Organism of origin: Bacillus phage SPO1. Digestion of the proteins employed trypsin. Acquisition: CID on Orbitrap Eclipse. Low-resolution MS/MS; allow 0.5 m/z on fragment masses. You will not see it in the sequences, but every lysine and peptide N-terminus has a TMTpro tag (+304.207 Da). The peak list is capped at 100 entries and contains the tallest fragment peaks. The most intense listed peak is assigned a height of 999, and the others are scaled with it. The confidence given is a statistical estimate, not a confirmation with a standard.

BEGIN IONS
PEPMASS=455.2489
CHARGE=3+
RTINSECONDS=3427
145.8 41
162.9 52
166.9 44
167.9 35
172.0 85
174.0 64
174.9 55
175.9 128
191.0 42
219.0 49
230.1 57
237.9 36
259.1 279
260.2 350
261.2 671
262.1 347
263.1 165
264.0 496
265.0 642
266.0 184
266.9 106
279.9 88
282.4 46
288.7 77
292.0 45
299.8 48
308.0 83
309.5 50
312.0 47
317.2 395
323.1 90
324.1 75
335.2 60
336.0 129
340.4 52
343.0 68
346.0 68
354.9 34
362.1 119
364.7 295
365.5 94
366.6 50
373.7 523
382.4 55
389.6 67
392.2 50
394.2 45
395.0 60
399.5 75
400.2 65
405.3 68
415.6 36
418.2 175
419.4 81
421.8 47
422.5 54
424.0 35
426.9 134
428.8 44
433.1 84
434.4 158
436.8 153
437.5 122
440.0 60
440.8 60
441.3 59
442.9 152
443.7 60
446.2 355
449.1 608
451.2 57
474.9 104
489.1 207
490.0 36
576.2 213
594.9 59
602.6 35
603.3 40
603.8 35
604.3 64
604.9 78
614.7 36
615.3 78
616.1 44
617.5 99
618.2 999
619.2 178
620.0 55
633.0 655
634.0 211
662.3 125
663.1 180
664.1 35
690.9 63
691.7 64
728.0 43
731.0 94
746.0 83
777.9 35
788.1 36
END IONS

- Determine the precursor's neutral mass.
  Result 1362.725 Da; calc: (m/z − 1.00728) × 3.

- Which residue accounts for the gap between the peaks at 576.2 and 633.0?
  The residue matching the gap of 56.8 is glycine (G), residue mass 57.0.

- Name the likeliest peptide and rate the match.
  IAELGTM(diox)HR (high, 90%)

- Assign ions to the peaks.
  312.0 = y2, 317.2 = y5^2, 373.7 = y6^2, 418.2 = b1, 449.1 = parent-H2O^3, 474.9 = y3, 489.1 = b2, 490.0 = b2 isotope, 576.2 = y4, 618.2 = b3, 619.2 = b3 isotope, 633.0 = y5, 634.0 = y5 isotope, 746.0 = y6